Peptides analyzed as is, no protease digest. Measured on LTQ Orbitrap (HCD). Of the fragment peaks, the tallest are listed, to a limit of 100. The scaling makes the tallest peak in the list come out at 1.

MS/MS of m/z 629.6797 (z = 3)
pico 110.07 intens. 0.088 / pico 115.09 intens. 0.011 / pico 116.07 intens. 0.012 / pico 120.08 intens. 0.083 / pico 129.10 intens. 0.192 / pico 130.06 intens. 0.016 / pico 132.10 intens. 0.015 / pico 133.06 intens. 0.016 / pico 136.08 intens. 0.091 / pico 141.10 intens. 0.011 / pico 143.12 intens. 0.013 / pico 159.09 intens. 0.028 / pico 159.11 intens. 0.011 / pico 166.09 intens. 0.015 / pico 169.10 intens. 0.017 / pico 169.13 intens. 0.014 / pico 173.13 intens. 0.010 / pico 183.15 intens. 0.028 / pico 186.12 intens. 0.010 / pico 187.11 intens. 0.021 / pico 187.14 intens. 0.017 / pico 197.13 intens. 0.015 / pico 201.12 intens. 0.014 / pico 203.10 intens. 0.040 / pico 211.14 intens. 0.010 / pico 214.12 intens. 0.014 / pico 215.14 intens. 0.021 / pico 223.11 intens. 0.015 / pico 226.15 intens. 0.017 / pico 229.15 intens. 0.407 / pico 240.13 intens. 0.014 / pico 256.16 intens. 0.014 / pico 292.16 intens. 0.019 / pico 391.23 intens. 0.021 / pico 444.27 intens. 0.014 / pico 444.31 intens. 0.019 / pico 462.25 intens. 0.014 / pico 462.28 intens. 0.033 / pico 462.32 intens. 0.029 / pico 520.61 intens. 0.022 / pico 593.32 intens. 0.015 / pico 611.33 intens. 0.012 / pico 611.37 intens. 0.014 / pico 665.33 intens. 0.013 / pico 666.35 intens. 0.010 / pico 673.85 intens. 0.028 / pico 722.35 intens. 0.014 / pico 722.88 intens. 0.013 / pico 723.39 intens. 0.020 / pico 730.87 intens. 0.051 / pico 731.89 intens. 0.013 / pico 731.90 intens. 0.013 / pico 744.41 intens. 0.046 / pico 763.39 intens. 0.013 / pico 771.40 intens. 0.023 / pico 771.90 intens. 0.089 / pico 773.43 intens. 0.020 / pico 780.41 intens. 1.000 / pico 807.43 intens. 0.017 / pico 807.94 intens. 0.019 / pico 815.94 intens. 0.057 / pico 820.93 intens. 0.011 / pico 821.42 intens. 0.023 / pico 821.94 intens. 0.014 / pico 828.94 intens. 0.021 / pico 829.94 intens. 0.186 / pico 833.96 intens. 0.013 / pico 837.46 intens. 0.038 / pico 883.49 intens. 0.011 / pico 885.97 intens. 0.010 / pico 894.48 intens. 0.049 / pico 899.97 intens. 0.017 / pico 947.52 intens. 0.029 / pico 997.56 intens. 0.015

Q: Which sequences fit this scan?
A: {"VNQSWRKERFLDVPL": "99%"}

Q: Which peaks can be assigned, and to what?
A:
imm(F)	120.08
y1	132.10
imm(W)	159.09
internal VP-CO	169.13
a2	186.12
internal VP	197.13
y2-H2O	211.14
b2	214.12
y2	229.15
b10++	666.35
b12-NH3++	771.90
y12++	773.43
b12++	780.41
b13-H2O++	820.93
b13-NH3++	821.42
b13++	829.94
y13++	837.46
y14-NH3++	885.97
y14++	894.48

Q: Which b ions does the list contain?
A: b2, b10, b12 and b13.

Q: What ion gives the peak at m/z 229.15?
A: m/z 229.15 corresponds to y2, i.e. the last 2 residues (PL), charge 1+.

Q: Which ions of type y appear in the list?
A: y1, y2, y12, y13 and y14.